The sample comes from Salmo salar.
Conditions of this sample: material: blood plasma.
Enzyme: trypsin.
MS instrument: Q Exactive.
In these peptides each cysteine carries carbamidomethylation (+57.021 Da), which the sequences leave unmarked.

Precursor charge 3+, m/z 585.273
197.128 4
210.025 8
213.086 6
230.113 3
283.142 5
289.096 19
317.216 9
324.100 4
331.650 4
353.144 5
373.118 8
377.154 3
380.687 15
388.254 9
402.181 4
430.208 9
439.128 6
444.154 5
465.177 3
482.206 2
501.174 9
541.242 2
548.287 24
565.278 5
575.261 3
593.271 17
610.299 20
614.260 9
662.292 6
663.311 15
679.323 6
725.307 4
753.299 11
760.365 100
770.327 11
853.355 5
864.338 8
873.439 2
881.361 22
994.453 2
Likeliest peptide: KWDYCQIPDCAGLK [0.99]
Intensity explained: 81%; Backbone bonds with an ion: 9 of 13; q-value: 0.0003; Precursor neutral mass: 1752.797 Da
Fragment ions:
760.365 y7
548.287 y5
881.361 b6
289.096 internal-CQ
593.271 b4
663.311 y6
380.687 y7(2+)
753.299 b5
614.260 internal-PDCAGL
501.174 internal-PDCAG
430.208 b3
388.254 y4
317.216 y3
373.118 internal-PDC
864.338 b6-NH3
213.086 internal-PD
439.128 internal-DYC
565.278 a4
444.154 internal-PDCA
402.181 internal-CQI
725.307 a5
324.100 internal-YC
377.154 b5(2+)
465.177 internal-WDY
575.261 b4-H2O
873.439 y8
994.453 b7